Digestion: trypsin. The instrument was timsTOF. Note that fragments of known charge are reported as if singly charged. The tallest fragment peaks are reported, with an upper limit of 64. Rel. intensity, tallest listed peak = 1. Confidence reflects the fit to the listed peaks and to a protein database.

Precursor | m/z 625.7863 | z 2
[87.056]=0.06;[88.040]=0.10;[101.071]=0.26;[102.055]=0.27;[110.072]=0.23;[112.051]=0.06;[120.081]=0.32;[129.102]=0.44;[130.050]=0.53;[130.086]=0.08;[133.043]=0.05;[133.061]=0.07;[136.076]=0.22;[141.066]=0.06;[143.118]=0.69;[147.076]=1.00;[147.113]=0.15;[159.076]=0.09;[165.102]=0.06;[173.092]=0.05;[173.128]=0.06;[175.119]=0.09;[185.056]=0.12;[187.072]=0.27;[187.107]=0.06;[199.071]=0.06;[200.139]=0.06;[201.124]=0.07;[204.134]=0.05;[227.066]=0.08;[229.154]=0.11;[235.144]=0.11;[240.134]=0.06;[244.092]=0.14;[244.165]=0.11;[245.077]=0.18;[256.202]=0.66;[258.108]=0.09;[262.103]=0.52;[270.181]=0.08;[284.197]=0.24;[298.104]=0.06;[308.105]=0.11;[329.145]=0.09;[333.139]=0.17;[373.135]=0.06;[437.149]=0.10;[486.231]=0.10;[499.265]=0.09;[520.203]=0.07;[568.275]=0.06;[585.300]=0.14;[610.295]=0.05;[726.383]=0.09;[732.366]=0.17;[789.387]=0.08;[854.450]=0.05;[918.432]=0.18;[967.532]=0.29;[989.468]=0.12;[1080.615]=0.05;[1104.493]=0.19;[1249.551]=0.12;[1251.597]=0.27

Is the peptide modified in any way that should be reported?
The answer is no.

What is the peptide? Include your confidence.
KQNDVFGEADQ
Match confidence: confident
Lower-ranked matches: n/a

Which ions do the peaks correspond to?
147.076 -> y1, 262.103 -> y2, 333.139 -> y3, 486.231 -> b4, 585.300 -> b5, 732.366 -> b6, 789.387 -> b7, 918.432 -> b8, 989.468 -> b9, 1104.493 -> b10, 130.050 -> y1-NH3, 244.092 -> y2-H2O, 245.077 -> y2-NH3, 240.134 -> b2-NH3, 568.275 -> b5-NH3, 258.108 -> internal GEA, 329.145 -> internal NDV, 373.135 -> internal GEAD, 87.056 -> imm. N, 88.040 -> imm. D, 101.071 -> imm. Q, 102.055 -> imm. E, 120.081 -> imm. F

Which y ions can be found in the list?
y1, y2 and y3.